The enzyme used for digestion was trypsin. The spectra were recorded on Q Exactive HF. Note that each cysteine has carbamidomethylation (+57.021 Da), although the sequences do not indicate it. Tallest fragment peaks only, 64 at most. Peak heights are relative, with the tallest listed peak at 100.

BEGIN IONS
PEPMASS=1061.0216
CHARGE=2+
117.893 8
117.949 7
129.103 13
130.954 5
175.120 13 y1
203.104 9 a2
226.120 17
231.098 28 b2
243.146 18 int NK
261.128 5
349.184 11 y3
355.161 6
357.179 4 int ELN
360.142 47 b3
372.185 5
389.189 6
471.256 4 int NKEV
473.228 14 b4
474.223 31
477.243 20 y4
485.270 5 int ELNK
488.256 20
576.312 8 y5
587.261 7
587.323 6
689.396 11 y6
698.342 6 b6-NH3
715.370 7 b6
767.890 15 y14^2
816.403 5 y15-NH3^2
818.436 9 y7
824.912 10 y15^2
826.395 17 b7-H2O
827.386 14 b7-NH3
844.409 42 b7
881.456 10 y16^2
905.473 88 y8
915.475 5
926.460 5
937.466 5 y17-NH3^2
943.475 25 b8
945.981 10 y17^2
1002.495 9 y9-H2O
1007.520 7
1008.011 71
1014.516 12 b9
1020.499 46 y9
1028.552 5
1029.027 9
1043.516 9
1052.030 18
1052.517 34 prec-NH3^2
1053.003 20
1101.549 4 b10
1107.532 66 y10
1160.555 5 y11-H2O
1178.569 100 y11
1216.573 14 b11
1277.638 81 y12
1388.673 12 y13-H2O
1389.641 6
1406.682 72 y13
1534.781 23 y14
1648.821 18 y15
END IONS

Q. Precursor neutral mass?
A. 2120.029 Da, calculated as (m/z − 1.00728) × 2.

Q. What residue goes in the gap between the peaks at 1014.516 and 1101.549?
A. The match is serine (S): gap 87.033, residue mass 87.032.

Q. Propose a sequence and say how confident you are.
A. TEELNKEVASN[+0.9840]SELVQSSR, very high, 99%

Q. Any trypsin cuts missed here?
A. Cleavage was missed after K6, for a total of 1.

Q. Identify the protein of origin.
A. Keratin, type I cytoskeletal 16 (KRT16, P08779), residues 312 to 330.